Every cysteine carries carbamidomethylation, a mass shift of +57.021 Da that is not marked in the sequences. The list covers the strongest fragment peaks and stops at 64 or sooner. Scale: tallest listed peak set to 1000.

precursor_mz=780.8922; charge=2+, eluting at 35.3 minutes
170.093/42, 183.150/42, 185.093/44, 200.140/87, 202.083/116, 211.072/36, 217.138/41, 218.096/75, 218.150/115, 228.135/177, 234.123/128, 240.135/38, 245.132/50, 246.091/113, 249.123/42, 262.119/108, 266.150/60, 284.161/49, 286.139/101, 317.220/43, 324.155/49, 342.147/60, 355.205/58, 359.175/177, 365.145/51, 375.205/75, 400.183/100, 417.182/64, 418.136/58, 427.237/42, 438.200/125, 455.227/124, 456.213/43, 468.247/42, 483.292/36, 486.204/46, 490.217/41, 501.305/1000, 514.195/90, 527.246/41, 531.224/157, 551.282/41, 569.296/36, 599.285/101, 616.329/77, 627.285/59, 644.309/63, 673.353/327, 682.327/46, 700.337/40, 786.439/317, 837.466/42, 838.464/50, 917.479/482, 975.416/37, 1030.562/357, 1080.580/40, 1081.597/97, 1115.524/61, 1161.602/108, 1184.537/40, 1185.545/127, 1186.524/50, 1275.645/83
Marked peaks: 218.150 y2 | 317.220 y3 | 501.305 y5 | 616.329 y6 | 673.353 y7 | 786.439 y8 | 917.479 y9 | 1030.562 y10 | 1161.602 y11 | 1275.645 y12 | 286.139 b3 | 400.183 b4 | 531.224 b5 | 644.309 b6 | 200.140 y2-H2O | 483.292 y5-H2O | 514.195 b5-NH3 | 627.285 b6-NH3 | 185.093 internal PS | 217.138 internal ML-CO | 218.096 internal NM-CO | 228.135 internal IN | 245.132 internal ML | 246.091 internal NM | 266.150 internal PSV-H2O | 284.161 internal PSV | 359.175 internal INM | 417.182 internal MLGD | 490.217 internal NMLM
Call: GDINMLMLGDPSVAK (prob. 99%)
Modified residues: none
Chemical formula: C66H113N17O22S2
Theoretical neutral mass: 1559.7688 Da
Bonds covered: 10 of 14
Measured neutral mass: 1559.770 Da

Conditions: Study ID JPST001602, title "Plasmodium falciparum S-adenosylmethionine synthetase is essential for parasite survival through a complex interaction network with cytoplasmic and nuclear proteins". Proteolysis: trypsin. For these spectra the fragmentation method was HCD.